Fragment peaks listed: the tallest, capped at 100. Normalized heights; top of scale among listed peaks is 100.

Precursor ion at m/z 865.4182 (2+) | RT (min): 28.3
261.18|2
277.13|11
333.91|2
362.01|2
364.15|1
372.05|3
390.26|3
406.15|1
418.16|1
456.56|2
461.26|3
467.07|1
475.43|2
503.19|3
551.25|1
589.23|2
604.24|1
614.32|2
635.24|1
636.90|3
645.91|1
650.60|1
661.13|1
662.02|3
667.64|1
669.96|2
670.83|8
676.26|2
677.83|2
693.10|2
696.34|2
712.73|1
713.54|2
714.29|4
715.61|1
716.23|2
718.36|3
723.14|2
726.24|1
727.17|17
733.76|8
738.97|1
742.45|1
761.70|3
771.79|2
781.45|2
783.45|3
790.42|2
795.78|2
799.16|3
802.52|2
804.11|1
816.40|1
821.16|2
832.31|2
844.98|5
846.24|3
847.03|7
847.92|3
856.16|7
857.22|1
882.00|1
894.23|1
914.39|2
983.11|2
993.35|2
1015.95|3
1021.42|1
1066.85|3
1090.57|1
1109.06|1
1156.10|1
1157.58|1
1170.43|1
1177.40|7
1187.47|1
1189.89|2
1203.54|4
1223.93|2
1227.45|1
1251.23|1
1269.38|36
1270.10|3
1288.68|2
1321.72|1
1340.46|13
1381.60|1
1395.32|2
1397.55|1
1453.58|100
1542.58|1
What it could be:
1. YLSYSGAQHYVAISGN: 0.99
Modifications: none; Elemental formula: C78H112N20O25; Monoisotopic mass: 1728.8107 Da; Intensity explained: 56%; Backbone bonds with an ion: 6 of 15; Species: Lactiplantibacillus plantarum; Neutral mass: 1728.822 Da; Peptide ends: one end was not made by the enzyme
Assignments: {"y3 or b2": 277.13, "y4-H2O": 372.05, "y4": 390.26, "y5": 461.26, "b5": 614.32, "b12++": 670.83, "a7": 714.29, "y7": 723.14, "y14++ or b13++": 727.17, "y12": 1203.54, "b11": 1269.38, "b12": 1340.46, "y14": 1453.58}

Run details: Species: Lactiplantibacillus plantarum WCFS1. Recorded for this sample: strain: WCFS1; material: culture supernatant proteins; medium: chemically defined medium; extract: TCA precipitation, SDS-PAGE gel slices; genotype: wild type; fraction: gel slice 2. The protease here was trypsin. Measured on LTQ Orbitrap (CID). Fragment tolerance: 0.5 m/z.